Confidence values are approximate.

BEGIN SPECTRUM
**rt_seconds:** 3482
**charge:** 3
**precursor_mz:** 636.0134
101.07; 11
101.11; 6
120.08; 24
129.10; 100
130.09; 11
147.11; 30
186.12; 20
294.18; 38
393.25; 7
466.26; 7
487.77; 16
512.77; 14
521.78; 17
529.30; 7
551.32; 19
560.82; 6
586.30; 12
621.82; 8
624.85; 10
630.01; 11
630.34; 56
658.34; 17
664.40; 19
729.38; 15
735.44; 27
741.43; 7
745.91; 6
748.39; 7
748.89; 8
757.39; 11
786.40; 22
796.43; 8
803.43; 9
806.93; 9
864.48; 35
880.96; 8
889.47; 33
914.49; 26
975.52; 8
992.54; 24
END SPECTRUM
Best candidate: KGETLEAGKQEALSAVFK
Match confidence: very high
Elemental formula: C84H140N22O28 | Monoisotopic mass: 1905.0207 Da | Matched intensity: 97% | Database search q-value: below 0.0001
Fragment ions:
147.11,y1
294.18,y2
393.25,y3
551.32,y5
664.40,y6
735.44,y7
864.48,y8
992.54,y9
560.82,y10^2
624.85,y12^2
745.91,y14^2
796.43,y15^2
889.47,y17^2
186.12,b2
529.30,b5
658.34,b6
729.38,b7
786.40,b8
914.49,b9
521.78,b10^2
586.30,b11^2
621.82,b12^2
757.39,b15^2
806.93,b16^2
129.10,y1-H2O
130.09,y1-NH3
975.52,y9-NH3
487.77,y9-H2O^2
880.96,y17-NH3^2
512.77,b10-H2O^2
748.39,b15-H2O^2
748.89,b15-NH3^2
101.11,a1
630.01,precursor-H2O^3
630.34,precursor-NH3^3
101.07,imm(Q)
120.08,imm(F)

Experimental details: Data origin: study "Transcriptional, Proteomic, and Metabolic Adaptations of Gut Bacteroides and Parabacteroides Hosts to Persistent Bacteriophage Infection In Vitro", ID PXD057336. The protease here was trypsin. Instrument: Orbitrap Exploris 480 (fragmentation by HCD).